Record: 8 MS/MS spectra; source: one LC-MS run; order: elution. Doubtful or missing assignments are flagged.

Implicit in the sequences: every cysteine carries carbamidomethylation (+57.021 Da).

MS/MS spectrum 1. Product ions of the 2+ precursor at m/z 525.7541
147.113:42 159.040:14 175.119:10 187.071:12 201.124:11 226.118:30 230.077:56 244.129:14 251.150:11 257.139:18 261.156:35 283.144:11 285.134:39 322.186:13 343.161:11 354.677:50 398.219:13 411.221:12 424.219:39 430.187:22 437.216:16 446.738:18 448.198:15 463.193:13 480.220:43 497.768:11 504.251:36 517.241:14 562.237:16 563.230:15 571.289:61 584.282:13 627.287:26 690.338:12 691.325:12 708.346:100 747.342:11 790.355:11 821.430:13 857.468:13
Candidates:
- [+43.0058]-DAIHFYNK (high)
Explained intensity: 75%
What each peak is:
* 147.113 = y1
* 261.156 = y2
* 424.219 = y3
* 571.289 = y4
* 708.346 = y5
* 354.677 = y5++
* 821.430 = y6
* 411.221 = y6++
* 446.738 = y7++
* 159.040 = b1
* 230.077 = b2
* 343.161 = b3
* 480.220 = b4
* 627.287 = b5
* 790.355 = b6
* 244.129 = y2-NH3
* 691.325 = y5-NH3
* 517.241 = prec-NH3++
* 251.150 = int IH
* 257.139 = int HF-CO
* 285.134 = int HF
* 322.186 = int AIH
* 398.219 = int IHF
* 448.198 = int HFY
* 562.237 = int HFYN

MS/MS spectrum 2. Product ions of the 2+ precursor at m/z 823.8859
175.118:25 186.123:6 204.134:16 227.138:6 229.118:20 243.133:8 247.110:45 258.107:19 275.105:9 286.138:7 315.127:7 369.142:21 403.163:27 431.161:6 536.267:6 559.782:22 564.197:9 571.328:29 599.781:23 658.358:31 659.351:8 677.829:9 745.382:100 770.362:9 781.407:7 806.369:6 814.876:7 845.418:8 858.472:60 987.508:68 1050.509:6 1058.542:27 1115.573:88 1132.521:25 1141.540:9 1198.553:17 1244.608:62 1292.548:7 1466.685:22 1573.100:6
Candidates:
- CLQ[+0.9840]EGAEISSPAVER (high)
Explained intensity: 64%
What each peak is:
* 175.118 = y1
* 571.328 = y5
* 658.358 = y6
* 745.382 = y7
* 858.472 = y8
* 987.508 = y9
* 1058.542 = y10
* 1115.573 = y11
* 1244.608 = y12
* 403.163 = b3
* 814.876 = prec-H2O++
* 229.118 = int VE
* 243.133 = int LQ[+0.9840]
* 258.107 = int EGA

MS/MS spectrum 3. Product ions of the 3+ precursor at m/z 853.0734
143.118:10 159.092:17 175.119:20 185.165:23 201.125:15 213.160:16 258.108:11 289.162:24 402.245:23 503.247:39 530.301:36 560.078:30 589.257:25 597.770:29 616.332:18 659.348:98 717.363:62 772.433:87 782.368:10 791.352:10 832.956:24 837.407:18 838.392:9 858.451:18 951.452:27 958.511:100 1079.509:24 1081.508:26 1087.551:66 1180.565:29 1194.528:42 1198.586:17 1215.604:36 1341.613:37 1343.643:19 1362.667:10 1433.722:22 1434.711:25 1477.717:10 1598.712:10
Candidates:
- IVVHCNNNQDFQEWLEQLNR with an M+1 precursor (fairly high)
Explained intensity: 70%
What each peak is:
* 175.119 = y1
* 289.162 = y2
* 402.245 = y3
* 530.301 = y4
* 659.348 = y5
* 772.433 = y6
* 958.511 = y7
* 1087.551 = y8
* 1215.604 = y9
* 1362.667 = y10
* 1477.717 = y11
* 213.160 = b2
* 837.407 = b7
* 951.452 = b8
* 1079.509 = b9
* 1194.528 = b10
* 597.770 = b10++
* 1341.613 = b11
* 1598.712 = b13
* 1198.586 = y9-NH3
* 589.257 = b10-NH3++
* 791.352 = b13-NH3++
* 185.165 = a2
* 258.108 = int QE
* 159.092 = imm(W)

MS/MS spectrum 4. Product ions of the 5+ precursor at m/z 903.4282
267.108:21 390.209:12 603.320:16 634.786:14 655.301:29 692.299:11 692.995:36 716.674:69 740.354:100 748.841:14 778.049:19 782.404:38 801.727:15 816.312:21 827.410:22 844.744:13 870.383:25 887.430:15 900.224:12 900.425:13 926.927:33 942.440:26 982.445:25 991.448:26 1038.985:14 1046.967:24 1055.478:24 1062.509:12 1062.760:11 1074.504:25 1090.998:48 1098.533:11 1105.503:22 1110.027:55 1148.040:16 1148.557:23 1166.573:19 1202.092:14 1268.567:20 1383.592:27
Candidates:
- HEAFESDLAAHQDRVEQIAAIAQELNELDYYDSHNVNTR with an M+1 precursor (fairly high)
Explained intensity: 85%
What each peak is:
* 390.209 = y3
* 603.320 = y5
* 827.410 = y7
* 942.440 = y8
* 1105.503 = y9
* 1268.567 = y10
* 634.786 = y10++
* 1383.592 = y11
* 692.299 = y11++
* 748.841 = y12++
* 870.383 = y14++
* 926.927 = y15++
* 991.448 = y16++
* 1055.478 = y17++
* 1090.998 = y18++
* 267.108 = b2
* 816.312 = b7
* 982.445 = b17++
* 655.301 = b17+++
* 1038.985 = b18++
* 692.995 = b18+++
* 1074.504 = b19++
* 716.674 = b19+++
* 1110.027 = b20++
* 740.354 = b20+++
* 1166.573 = b21++
* 778.049 = b21+++
* 1202.092 = b22++
* 801.727 = b22+++
* 887.430 = b24+++
* 1046.967 = y17-NH3++

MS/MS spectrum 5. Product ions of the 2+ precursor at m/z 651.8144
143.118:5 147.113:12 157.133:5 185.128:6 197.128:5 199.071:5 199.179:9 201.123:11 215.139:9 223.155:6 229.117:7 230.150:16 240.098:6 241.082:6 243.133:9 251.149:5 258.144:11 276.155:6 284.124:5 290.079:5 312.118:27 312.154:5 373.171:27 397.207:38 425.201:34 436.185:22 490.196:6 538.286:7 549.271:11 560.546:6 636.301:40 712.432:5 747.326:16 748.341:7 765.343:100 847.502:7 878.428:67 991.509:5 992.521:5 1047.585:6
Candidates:
- [-17.0265]-QEALIESLCEK (high)
Explained intensity: 79%
What each peak is:
* 147.113 = y1
* 276.155 = y2
* 436.185 = y3
* 549.271 = y4
* 636.301 = y5
* 765.343 = y6
* 878.428 = y7
* 991.509 = y8
* 241.082 = b2
* 312.118 = b3
* 425.201 = b4
* 538.286 = b5
* 258.144 = y2-H2O
* 747.326 = y6-H2O
* 284.124 = a3
* 397.207 = a4
* 157.133 = int AL-CO
* 185.128 = int AL
* 201.123 = int SL
* 215.139 = int IE-CO
* 243.133 = int IE
* 290.079 = int CE
* 490.196 = int ESLC
* 992.521 = y8 isotope

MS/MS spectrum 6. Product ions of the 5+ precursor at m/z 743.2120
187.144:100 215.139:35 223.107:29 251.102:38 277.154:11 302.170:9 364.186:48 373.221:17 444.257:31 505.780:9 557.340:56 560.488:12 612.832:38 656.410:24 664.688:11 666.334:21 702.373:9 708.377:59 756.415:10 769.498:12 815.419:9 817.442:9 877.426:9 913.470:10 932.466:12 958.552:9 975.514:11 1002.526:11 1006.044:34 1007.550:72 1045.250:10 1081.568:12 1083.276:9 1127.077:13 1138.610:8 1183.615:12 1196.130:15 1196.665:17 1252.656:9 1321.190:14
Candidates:
- TLSYLLPAIVHINHQPFLERGDGPICLVLAPTR with an M+1 precursor (low)
- TLSYLLPAIVHIN[+0.9840]HQPFLERGDGPICLVLAPTR (very low)
- TLSYLLPAIVHINHQ[+0.9840]PFLERGDGPICLVLAPTR (very low)
What each peak is (first sequence):
* 373.221 = y3
* 444.257 = y4
* 557.340 = y5
* 656.410 = y6
* 769.498 = y7
* 1196.665 = y11
* 1006.044 = y18++
* 1138.610 = y20++
* 1007.550 = y27+++
* 1045.250 = y28+++
* 215.139 = b2
* 302.170 = b3
* 187.144 = a2
* 223.107 = int SY-CO
* 251.102 = int SY
* 277.154 = int YL
* 364.186 = int LSY

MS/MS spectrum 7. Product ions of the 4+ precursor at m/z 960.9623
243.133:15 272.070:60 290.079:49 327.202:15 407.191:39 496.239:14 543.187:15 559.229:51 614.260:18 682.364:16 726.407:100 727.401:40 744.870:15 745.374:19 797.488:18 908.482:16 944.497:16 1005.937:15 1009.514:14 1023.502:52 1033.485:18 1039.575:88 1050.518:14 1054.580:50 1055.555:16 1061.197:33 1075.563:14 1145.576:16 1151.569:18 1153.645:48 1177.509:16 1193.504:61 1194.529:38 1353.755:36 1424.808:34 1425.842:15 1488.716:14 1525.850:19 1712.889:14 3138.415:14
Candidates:
- ECVDGVLGGEDYNHNNINQWTASIVEQSLTHLVK with an M+1 precursor (low)
What each peak is:
* 797.488 = y7
* 1054.580 = y9
* 1153.645 = y10
* 1353.755 = y12
* 1424.808 = y13
* 1525.850 = y14
* 290.079 = b2
* 272.070 = b2-H2O
* 543.187 = b5-H2O
* 327.202 = int GVLG

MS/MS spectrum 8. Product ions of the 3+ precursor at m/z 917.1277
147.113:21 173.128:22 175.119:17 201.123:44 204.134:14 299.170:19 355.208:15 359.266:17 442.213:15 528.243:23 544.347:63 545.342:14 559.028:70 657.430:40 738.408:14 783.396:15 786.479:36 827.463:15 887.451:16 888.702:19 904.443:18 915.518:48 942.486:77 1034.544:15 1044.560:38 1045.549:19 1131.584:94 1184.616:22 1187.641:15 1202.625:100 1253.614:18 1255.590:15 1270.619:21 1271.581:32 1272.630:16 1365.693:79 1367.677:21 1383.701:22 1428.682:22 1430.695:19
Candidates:
- TVTLQGNLDPCALYASEEEIGQLVK with an M+1 precursor (fairly high)
Explained intensity: 65%
What each peak is:
* 147.113 = y1
* 359.266 = y3
* 544.347 = y5
* 657.430 = y6
* 786.479 = y7
* 915.518 = y8
* 1044.560 = y9
* 1131.584 = y10
* 1202.625 = y11
* 1365.693 = y12
* 201.123 = b2
* 827.463 = b8
* 942.486 = b9
* 1270.619 = b12
* 1383.701 = b13
* 1184.616 = y11-H2O
* 173.128 = a2
* 299.170 = int LQG
* 442.213 = int PCAL

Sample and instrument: This one is from Homo sapiens. Protease used: trypsin. These are HCD spectra.